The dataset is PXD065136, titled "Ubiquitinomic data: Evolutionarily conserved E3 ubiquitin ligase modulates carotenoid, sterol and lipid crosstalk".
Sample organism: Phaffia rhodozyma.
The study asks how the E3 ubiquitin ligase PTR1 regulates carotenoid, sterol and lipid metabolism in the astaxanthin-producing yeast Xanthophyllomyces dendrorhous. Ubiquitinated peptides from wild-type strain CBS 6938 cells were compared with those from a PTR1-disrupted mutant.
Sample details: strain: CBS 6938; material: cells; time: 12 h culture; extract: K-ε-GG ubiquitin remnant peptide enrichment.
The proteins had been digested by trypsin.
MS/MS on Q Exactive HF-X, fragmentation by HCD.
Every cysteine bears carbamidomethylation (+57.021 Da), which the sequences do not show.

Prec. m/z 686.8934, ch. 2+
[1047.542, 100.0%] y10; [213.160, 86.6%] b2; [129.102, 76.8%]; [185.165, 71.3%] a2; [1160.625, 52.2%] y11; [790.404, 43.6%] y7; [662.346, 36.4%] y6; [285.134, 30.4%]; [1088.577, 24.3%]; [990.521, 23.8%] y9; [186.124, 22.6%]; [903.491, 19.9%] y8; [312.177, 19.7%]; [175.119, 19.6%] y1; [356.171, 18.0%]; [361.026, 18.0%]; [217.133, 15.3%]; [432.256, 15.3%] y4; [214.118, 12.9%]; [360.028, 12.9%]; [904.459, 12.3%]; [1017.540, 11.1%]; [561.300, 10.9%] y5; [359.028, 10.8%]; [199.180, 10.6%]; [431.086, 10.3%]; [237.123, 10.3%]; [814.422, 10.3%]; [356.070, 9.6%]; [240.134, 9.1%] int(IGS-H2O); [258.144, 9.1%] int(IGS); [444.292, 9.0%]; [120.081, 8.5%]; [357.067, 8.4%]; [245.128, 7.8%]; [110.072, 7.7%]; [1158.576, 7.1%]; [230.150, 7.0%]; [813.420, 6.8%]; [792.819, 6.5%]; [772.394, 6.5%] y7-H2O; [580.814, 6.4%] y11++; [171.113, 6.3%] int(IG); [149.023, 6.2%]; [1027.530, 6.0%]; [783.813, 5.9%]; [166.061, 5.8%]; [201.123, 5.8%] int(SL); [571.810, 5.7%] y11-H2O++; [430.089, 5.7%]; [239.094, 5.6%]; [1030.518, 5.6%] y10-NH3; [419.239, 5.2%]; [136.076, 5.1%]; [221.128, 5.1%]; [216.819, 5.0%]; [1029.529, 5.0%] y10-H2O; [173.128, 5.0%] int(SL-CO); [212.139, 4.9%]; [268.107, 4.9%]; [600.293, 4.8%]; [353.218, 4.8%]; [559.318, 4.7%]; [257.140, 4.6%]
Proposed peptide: VLIGSLQTESGLR (prob. 99%)
Mods: none
Molecular formula: C59H105N17O20
Calculated mass: 1371.7722 Da
Precursor error: +0.0 ppm
Intensity explained: 53%
Cleavages seen: 9 of 12
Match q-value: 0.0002
Taxon: Phaffia rhodozyma
Precursor neutral mass: 1371.772 Da
Order not shown by the fragments: V1-L2, S10-L12